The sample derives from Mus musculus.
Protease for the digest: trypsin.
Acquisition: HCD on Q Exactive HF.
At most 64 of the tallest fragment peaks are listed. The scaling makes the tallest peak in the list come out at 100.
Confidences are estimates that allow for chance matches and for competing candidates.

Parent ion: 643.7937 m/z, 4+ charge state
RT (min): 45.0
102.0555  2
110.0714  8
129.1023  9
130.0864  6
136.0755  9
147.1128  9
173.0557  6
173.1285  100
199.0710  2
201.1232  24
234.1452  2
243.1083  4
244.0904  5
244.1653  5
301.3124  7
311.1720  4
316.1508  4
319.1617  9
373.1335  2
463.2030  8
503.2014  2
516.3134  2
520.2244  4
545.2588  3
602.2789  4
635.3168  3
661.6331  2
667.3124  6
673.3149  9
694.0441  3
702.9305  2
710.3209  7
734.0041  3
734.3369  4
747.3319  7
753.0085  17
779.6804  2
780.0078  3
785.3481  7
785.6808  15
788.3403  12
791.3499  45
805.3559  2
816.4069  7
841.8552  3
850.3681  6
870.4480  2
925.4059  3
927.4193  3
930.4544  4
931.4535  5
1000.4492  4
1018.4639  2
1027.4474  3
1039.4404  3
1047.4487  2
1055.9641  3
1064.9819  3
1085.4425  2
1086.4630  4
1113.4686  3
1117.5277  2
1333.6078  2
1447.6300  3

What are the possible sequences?
SLDGAEFSRPASVSENHDAGPEGDK (prob. 99%)

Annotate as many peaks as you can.
173.1285 a2
791.3499 y23^3+
201.1232 b2
753.0085 y22^3+
788.3403 y8
147.1128 y1
319.1617 y3
673.3149 y7
129.1023 y1-H2O
463.2030 y9^2+
110.0714 immonium H
710.3209 y20^3+
173.0557 internal DG
130.0864 y1-NH3
667.3124 y19^3+
244.0904 internal EN
734.3369 y21^3+ M+1
316.1508 b3
520.2244 y10^2+
602.2789 y6
1000.4492 y19^2+
925.4059 y9
1064.9819 y20^2+
1039.4404 y10
1055.9641 y20-H2O^2+
545.2588 y5
734.0041 y21^3+
805.3559 y16^2+
373.1335 internal DGAE
102.0555 immonium E